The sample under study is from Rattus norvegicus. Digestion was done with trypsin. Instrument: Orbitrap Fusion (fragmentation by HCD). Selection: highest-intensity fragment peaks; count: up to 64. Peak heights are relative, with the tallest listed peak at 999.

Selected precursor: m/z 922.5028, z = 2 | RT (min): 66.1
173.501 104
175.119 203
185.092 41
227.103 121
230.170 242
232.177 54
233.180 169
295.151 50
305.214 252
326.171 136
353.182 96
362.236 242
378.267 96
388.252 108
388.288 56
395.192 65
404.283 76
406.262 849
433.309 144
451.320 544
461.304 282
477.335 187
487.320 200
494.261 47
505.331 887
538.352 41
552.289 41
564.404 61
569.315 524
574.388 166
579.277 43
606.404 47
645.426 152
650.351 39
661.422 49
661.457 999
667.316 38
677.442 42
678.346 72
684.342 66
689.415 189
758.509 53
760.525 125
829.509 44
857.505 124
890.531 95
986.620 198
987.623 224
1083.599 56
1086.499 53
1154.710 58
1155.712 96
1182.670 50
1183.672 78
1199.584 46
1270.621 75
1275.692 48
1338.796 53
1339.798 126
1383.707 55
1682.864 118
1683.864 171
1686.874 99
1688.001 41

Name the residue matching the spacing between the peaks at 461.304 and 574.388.
The gap amounts to 113.084; the matching residue is leucine or isoleucine (L/I) at residue mass 113.084.

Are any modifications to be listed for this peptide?
Yes, the following: a TMTpro tag on the N-terminus and carbamidomethylation on C6.

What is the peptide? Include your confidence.
(tmtpro)-GVIALC(cam)IEDGSIHR - 0.99

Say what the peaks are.
m/z 175.119: y1
m/z 569.315: y5
m/z 684.342: y6
m/z 1086.499: y9
m/z 1199.584: y10
m/z 1270.621: y11
m/z 1383.707: y12
m/z 362.236: b1
m/z 461.304: b2
m/z 574.388: b3
m/z 645.426: b4
m/z 758.509: b5
m/z 1275.692: b9
m/z 295.151: y2-NH3
m/z 552.289: y5-NH3
m/z 667.316: y6-NH3
m/z 433.309: a2
m/z 305.214: tag ion